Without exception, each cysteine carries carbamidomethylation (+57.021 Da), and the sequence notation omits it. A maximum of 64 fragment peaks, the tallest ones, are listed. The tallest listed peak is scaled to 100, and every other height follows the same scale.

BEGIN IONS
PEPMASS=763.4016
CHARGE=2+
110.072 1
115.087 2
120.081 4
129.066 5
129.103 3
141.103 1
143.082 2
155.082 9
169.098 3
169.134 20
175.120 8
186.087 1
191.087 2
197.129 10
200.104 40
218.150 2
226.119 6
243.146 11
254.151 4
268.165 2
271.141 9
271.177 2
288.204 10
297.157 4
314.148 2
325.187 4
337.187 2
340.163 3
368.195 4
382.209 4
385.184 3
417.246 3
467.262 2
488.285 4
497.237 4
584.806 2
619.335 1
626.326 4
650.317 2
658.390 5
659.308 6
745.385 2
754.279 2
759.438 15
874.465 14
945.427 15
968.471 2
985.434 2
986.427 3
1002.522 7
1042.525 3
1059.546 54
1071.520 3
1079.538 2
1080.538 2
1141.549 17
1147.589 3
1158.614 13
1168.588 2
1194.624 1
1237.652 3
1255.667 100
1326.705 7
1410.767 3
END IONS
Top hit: AGAAPVGQDTGLAEIR, probability 99%
Modified residues: none | Chemical formula: C64H108N20O23 | Mass error: -0.6 ppm | Bonds covered: 13 of 15 | Order taken from the database: A1-G2, G11-L12
Assigned peaks:
* 175.12 = y1
* 288.20 = y2
* 417.25 = y3
* 488.29 = y4
* 658.39 = y6
* 759.44 = y7
* 874.47 = y8
* 1002.52 = y9
* 1059.55 = y10
* 1158.61 = y11
* 1255.67 = y12
* 1326.71 = y13
* 129.07 = b2
* 200.10 = b3
* 271.14 = b4
* 368.20 = b5
* 467.26 = b6
* 271.18 = y2-NH3
* 1042.53 = y10-NH3
* 1237.65 = y12-H2O
* 619.34 = y12-H2O^2
* 243.15 = a4
* 115.09 = internal AA-CO
* 141.10 = internal AP-CO
* 143.08 = internal AA
* 169.10 = internal AP
* 169.13 = internal PV-CO
* 186.09 = internal GQ
* 197.13 = internal PV
* 254.15 = internal PVG
* 268.17 = internal APV
* 297.16 = internal GAAP
* 325.19 = internal APVG
* 382.21 = internal PVGQ
* 497.24 = internal PVGQD

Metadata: The sample is from Streptomyces rimosus subsp. rimosus. Experimental condition: material: cells. Protease used: trypsin. Source instrument: Q Exactive HF. Fragment peaks have been charge-reduced to 1+ wherever their charge could be determined.